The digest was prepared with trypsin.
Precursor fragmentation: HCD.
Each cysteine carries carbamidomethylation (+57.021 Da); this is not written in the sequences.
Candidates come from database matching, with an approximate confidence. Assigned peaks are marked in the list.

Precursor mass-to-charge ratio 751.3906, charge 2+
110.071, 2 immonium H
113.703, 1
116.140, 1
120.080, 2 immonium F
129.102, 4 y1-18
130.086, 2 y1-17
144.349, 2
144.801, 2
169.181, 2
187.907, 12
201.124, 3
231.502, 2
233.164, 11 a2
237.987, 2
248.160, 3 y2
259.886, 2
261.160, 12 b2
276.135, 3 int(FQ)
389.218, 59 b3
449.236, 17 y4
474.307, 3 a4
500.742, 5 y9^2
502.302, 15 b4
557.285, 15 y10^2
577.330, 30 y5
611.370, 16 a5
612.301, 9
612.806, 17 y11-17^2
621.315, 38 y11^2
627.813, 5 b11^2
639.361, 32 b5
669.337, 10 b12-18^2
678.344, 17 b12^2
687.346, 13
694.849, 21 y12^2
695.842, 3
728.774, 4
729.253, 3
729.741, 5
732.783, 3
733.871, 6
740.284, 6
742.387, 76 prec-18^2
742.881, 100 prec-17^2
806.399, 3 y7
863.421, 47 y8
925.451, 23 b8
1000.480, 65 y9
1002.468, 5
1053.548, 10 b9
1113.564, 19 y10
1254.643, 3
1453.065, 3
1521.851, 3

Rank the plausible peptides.
LFQIHGNDKSNTK
How sure: 99%

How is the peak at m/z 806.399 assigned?
The ion observed at m/z 806.399 is y7. It represents the last 7 residues (NDKSNTK), charge 1+.

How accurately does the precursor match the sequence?
That is an error of -1.2 ppm, since the calculated m/z is 751.3915.

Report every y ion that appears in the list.
y2, y4, y5, y7, y8, y9, y10, y11 and y12.

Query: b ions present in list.
b2, b3, b4, b5, b8, b9, b11 and b12.